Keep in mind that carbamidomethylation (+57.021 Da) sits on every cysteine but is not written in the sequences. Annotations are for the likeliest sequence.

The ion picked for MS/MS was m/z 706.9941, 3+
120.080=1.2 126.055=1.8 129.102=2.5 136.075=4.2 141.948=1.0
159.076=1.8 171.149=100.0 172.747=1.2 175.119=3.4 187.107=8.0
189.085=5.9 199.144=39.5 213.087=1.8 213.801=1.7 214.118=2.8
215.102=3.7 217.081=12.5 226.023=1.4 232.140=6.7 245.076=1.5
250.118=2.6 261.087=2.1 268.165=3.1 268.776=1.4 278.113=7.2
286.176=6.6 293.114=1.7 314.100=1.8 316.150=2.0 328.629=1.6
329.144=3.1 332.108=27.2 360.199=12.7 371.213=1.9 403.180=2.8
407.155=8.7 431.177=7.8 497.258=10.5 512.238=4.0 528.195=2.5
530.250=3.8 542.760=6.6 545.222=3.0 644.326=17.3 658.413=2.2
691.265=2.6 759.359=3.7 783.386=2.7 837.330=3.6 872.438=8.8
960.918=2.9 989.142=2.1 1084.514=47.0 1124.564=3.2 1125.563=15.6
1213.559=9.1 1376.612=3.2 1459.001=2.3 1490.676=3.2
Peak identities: {"Imm-F": 120.080, "Imm-Y": 136.075, "a2": 171.149, "y1": 175.119, "VS internal": 187.107, "SE-CO internal": 189.085, "b2": 199.144, "PD internal": 213.087, "VN internal": 214.118, "DV internal": 215.102, "SE internal": 217.081, "y2": 232.140, "ED internal": 245.076, "NY-CO internal": 250.118, "b3-H2O": 268.165, "NY internal": 278.113, "b3": 286.176, "YE internal": 293.114, "SED-H2O internal": 314.100, "VSE internal": 316.150, "DVN internal": 329.144, "SED internal": 332.108, "y3": 360.199, "NYE internal": 407.155, "VSED internal": 431.177, "y4": 497.258, "b5-H2O": 512.238, "b5": 530.250, "y9++": 542.760, "y5": 644.326, "y6": 759.359, "y7": 872.438, "y16++": 960.918, "y9": 1084.514, "y10": 1213.559, "y11": 1376.612, "y12": 1490.676}
Candidate: VVSEDVNYEPDLDFHQGR, probability 99%
Formula: C92H135N25O33
Theoretical neutral mass: 2117.9654 Da
Mass error: -2.3 ppm
Matched intensity: 87%
Cleavages seen: 14 of 17
From protein: Transferrin receptor protein 2 (TFR2, Q9UP52)
Measured neutral mass: 2117.960 Da
Residues whose order the peaks leave open: E4-D5, P10-D11

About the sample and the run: Sample: Homo sapiens. These are HCD spectra.